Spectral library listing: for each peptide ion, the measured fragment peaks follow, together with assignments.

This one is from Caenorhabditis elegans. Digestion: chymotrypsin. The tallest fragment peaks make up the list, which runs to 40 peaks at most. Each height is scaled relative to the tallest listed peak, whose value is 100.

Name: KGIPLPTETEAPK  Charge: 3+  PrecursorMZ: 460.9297
129.103 42 y1-H2O
143.118 12 int. GI-CO
147.113 9 y1
171.113 14 int. GI
181.098 10 int. PT-H2O
181.134 13
183.150 23 int. IP-CO
197.165 9
199.108 9 int. PT
211.145 16 int. IP
226.156 17 y2-H2O
231.098 13 int. TE
244.166 94 y2
268.166 10 int. GIP
281.198 21 b3-H2O
299.208 79 b3
310.141 9
315.204 33 y3
342.130 10
368.267 21 a4
378.251 13 b4-H2O
396.262 91 b4
412.293 11
444.247 11 y4
453.163 10
481.351 27 a5
509.346 100 b5
545.295 32 y5
611.268 14
629.280 10 int. PTETEA
656.326 9 y6-H2O
674.337 28 y6
694.317 11
725.363 9
767.358 10
775.385 41 y7
785.369 49
854.427 39 y8-H2O
872.438 37 y8
968.487 9 y9-NH3
Match confidence: 0.99

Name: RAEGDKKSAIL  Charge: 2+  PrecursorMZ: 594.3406
129.102 22
157.133 10 int. AI-CO
159.077 4 int. SA
180.113 5
185.129 4 int. AI
245.186 11 y2
272.161 5 int. SAI
357.189 8 b3
415.267 4 int. KKSA
505.792 6
512.211 10 b5-NH3
528.352 5
529.238 76 b5
531.351 4 y5
546.264 13
640.307 5 b6-NH3
657.333 34 b6
674.359 14
750.391 6
767.418 25 b7-H2O
785.428 61 b7
836.440 13
853.490 7
854.449 7 b8-H2O
872.461 19 b8
880.502 7
898.508 11
907.476 4
913.496 5
915.502 23 a9
925.488 19 b9-H2O
943.497 77 b9
949.524 4
1011.564 13
1028.587 70 a10
1038.571 13 b10-H2O
1056.582 100 b10
1074.592 14
1141.671 5
1169.665 10
Match confidence: 0.99

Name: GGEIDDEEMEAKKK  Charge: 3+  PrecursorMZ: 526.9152
147.113 15 y1
159.076 10 int. GE-CO
171.149 9
185.056 9
187.071 14 int. GE
197.129 38
200.139 17 int. AK
203.066 13 int. DD-CO
215.139 26
216.098 10 a3
229.118 11 int. ID
231.061 26 int. DD
244.093 48 b3
244.165 9
257.197 15 y2-H2O
259.093 11 int. EE
275.208 26 y2
329.182 9 int. EAK
360.104 23 int. DDE
374.119 8 int. DEE
403.303 12 y3
462.767 8
474.340 23 y4
489.146 16 int. DDEE
596.268 12
603.383 25 y5
711.295 11
734.423 46 y6
827.474 9
853.508 25
855.469 21
863.466 30 y7
974.497 24 y8-H2O
992.509 37 y8
1051.646 11
1076.459 10
1107.536 42 y9
1204.553 22 y10-H2O
1222.563 100 y10
1335.649 32 y11
Match confidence: 0.99

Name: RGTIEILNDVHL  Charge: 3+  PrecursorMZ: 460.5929
120.081 6
122.081 5
122.309 3
129.102 10
136.076 4
138.323 3
144.081 6
153.954 3
159.092 13
170.099 3
178.288 4
197.128 6
231.150 4
231.579 4
237.134 5 int. VH
251.151 9 y2-H2O
265.110 4
269.161 42 y2
300.098 4
315.179 9 b3
321.207 7
343.162 10 int. LND
347.004 5
355.171 5
368.229 9 y3
400.268 14 a4
428.263 28 b4
466.204 7 int. NDVH
529.311 29 a5
557.306 100 b5
597.299 14 y5
624.387 7
642.397 18 a6
670.390 26 b6
671.317 5
710.385 11 y6
872.979 5
1014.123 5
Match confidence: 0.99

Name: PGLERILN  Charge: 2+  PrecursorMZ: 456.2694
120.081 25
127.087 10 a2
129.102 28
133.061 11 y1
141.102 13
155.082 23 b2
157.097 7
169.097 18
173.129 33
185.092 35
187.108 12
200.140 7
201.123 32
221.129 32
229.155 27
238.119 11
249.124 8
256.130 57
269.125 9
277.159 20 b5 2+
288.156 15
319.703 10
325.151 9
355.162 9
373.221 9
501.316 22
515.333 7 y4
553.312 16 b5
600.383 12
627.348 12 y5-NH3
644.376 13 y5
654.433 8
682.428 10
715.412 9
725.473 7
740.433 12 y6-NH3
751.484 17
757.459 22 y6
797.454 49 y7-NH3
814.481 100 y7
Match confidence: 0.99

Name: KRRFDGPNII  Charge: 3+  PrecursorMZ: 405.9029
120.081 2 immonium F
129.102 2
132.102 17 y1
212.103 5 int. PN
267.943 2
269.125 4 int. GPN
441.305 2 b3
477.258 3 b8-H2O 2+
560.379 2 a4
588.374 2 b4
605.400 4
614.390 2
631.416 4
668.364 2
669.349 2
686.374 15 b5-NH3
703.401 48 b5
715.400 2
725.384 2
726.371 3
732.427 7 a6
743.396 9 b6-NH3
755.393 2
760.423 18 b6
771.464 3
811.424 2
840.450 4 b7-NH3
857.476 8 b7
874.503 2
883.492 2
900.518 7
909.471 3
926.497 13
936.482 3
943.524 32 a8
954.493 26 b8-NH3
971.518 100 b8
1022.557 2
1039.583 6
1056.608 38
Match confidence: 0.99